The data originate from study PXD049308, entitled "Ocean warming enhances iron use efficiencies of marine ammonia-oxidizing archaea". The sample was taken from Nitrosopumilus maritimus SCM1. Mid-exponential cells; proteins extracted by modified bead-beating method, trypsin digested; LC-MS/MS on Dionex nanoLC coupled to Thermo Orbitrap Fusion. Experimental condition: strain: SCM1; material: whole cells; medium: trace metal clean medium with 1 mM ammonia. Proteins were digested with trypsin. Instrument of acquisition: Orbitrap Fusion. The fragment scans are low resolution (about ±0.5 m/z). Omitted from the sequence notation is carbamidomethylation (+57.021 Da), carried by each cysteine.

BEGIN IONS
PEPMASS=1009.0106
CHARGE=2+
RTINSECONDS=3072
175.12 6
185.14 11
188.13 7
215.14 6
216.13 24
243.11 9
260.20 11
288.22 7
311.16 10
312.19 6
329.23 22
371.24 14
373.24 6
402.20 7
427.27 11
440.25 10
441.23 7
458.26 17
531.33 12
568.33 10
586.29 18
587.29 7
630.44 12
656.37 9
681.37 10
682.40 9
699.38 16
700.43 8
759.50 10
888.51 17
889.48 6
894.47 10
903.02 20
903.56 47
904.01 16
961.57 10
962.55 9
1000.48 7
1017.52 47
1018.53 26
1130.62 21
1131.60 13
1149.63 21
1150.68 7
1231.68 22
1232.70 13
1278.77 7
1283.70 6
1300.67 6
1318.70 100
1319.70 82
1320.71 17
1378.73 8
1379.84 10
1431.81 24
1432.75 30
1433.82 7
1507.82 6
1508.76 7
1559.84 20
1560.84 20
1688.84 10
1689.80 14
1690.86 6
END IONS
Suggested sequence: NTLEQISTIEEEVENLR - 99%
PTMs: none | Elemental formula: C84H141N23O34 | Precursor mass error: +2.7 ppm | Matched intensity: 64% | Organism: Nitrosopumilus maritimus | Observed mass: 2016.007 Da
Assigned peaks:
ion	m/z
y1 +R	175.12
y2 +L	288.22
y3 +N	402.20
y4 +E	531.33
y5 +V	630.44
y6 +E	759.50
y7 +E	888.51
y8 +E	1017.52
y9 +I	1130.62
y10 +T	1231.68
y11 +S	1318.70
y12 +I	1431.81
y13 +Q	1559.84
y14 +E	1688.84
b2 +NT	216.13
b3 +L	329.23
b4 +E	458.26
b5 +Q	586.29
b6 +I	699.38
y11-H2O	1300.67
b3-H2O	311.16
b4-H2O	440.25
b5-H2O	568.33
b6-H2O	681.37
a2	188.13
b5+i	587.29
b6+i	700.43
y7+i	889.48
y8+i	1018.53
y9+i	1131.60
y10+i	1232.70
y11+i	1319.70
y13+i	1560.84